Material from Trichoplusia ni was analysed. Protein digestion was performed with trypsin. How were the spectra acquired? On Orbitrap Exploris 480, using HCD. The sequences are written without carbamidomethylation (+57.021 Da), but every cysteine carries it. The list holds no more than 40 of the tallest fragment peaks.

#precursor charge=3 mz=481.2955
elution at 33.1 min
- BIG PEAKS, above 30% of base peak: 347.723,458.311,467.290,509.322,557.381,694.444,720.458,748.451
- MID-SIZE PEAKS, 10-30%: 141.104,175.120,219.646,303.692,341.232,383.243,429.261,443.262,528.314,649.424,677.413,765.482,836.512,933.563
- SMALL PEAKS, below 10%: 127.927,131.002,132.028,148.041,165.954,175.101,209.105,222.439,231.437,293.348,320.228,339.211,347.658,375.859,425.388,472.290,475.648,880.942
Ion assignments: 175.120: y1 | 209.105: int. AH | 219.646: b4(2+) | 303.692: b6(2+) | 339.211: b7(2+) | 341.232: b3 | 347.723: y6(2+) | 383.243: y7(2+) | 443.262: b9(2+) | 458.311: y4 | 467.290: y9(2+) | 509.322: b5 | 528.314: b11(2+) | 557.381: y5 | 677.413: b7 | 694.444: y6 | 720.458: a8 | 748.451: b8 | 765.482: y7 | 836.512: y8 | 933.563: y9
Possible peptides:
  RALPAPAAHVALVR 99%
Modified residues: none
Matched intensity: 80%
Bonds covered: 10 of 13
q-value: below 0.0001
Organism: Trichoplusia ni
Order taken from the database: R1-L3, L12-V13